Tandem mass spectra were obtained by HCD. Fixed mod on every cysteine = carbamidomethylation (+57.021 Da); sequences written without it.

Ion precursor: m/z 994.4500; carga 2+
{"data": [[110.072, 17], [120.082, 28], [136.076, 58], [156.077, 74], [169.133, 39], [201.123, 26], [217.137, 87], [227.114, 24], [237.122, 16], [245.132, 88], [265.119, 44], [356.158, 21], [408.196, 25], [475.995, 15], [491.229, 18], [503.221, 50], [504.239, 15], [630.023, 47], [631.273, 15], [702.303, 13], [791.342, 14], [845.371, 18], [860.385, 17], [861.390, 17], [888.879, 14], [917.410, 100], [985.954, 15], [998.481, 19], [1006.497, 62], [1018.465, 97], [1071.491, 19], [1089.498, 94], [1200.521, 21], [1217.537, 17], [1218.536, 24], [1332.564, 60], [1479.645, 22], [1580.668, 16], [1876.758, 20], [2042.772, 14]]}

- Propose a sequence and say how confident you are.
  LMYTFDQATGGTAQFEAH
ID confidence: 99%

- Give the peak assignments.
  110.072 immonium H
120.082 immonium F
136.076 immonium Y
156.077 y1
217.137 a2
227.114 y2
237.122 internal YT-CO
245.132 b2
265.119 internal YT
356.158 y3
408.196 b3
491.229 b4-H2O
503.221 y4
631.273 y5
860.385 y8
861.390 y8 isotope
917.410 y9
1018.465 y10
1071.491 b9
1089.498 y11
1200.521 y12-NH3
1217.537 y12
1218.536 y12 isotope
1332.564 y13
1479.645 y14
1580.668 y15

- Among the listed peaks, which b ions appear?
  b2, b3 and b9.

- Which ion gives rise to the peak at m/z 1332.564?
  Assignment for m/z 1332.564: y13, i.e. the last 13 residues (DQATGGTAQFEAH), charge 1+.

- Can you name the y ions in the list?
  y1, y2, y3, y4, y5, y8, y9, y10, y11, y12, y13, y14 and y15.

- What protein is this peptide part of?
  Isoleucine--tRNA ligase, cytoplasmic (IARS1, P41252), residues 947 to 964.